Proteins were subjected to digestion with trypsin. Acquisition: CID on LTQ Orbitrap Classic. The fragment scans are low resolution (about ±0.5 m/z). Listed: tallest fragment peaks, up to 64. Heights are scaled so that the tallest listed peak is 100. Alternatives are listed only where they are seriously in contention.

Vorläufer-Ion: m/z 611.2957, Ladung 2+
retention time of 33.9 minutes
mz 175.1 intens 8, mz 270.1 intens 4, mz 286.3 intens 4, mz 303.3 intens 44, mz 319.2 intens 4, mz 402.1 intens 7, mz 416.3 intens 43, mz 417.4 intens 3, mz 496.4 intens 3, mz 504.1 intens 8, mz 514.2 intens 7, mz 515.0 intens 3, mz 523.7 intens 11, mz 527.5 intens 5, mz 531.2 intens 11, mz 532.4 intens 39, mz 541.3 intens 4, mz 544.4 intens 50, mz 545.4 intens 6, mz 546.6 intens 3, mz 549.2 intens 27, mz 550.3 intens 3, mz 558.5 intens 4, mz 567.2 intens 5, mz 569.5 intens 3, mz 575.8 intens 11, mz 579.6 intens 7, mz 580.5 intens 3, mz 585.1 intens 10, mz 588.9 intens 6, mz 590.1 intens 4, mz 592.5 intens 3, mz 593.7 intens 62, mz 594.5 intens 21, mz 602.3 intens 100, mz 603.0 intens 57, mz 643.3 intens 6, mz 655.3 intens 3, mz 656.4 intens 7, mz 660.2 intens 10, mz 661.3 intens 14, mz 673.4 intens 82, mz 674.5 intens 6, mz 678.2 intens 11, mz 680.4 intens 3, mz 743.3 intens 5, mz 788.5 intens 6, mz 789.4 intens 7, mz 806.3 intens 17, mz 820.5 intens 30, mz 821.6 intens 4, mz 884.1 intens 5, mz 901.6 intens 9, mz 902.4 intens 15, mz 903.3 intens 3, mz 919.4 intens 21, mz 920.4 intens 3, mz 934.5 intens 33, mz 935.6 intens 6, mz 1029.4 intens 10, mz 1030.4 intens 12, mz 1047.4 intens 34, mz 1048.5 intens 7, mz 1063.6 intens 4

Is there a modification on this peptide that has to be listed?
Negative.

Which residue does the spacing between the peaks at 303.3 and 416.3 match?
The gap amounts to 113.0; the matching residue is leucine or isoleucine (L/I) at residue mass 113.1.

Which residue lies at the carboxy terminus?
Arginine [R].

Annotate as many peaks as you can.
175.1 y1 +R, 303.3 y2 +Q, 416.3 y3 +L, 544.4 y4 +Q, 673.4 y5 +E, 820.5 y6 +F, 934.5 y7 +N, 1063.6 y8 +E, 532.4 y8 2+, 575.8 y9 2+ +S, 402.1 b4, 549.2 b5 +F, 678.2 b6 +E, 806.3 b7 +Q, 919.4 b8 +L, 1047.4 b9 +Q, 286.3 y2-NH3, 655.3 y5-H2O, 656.4 y5-NH3, 270.1 b3-H2O, 531.2 b5-H2O, 660.2 b6-H2O, 661.3 b6-NH3, 788.5 b7-H2O, 789.4 b7-NH3, 902.4 b8-NH3, 1029.4 b9-H2O, 1030.4 b9-NH3, 602.3 p-H2O 2+, 417.4 y3 isotope, 545.4 y4 isotope, 550.3 b5 isotope, 674.5 y5 isotope, 821.6 y6 isotope, 903.3 b8-NH3 isotope, 920.4 b8 isotope, 935.6 y7 isotope, 1048.5 b9 isotope

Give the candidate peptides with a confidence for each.
ASENFEQLQR [99%]

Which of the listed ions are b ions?
b4, b5, b6, b7, b8 and b9.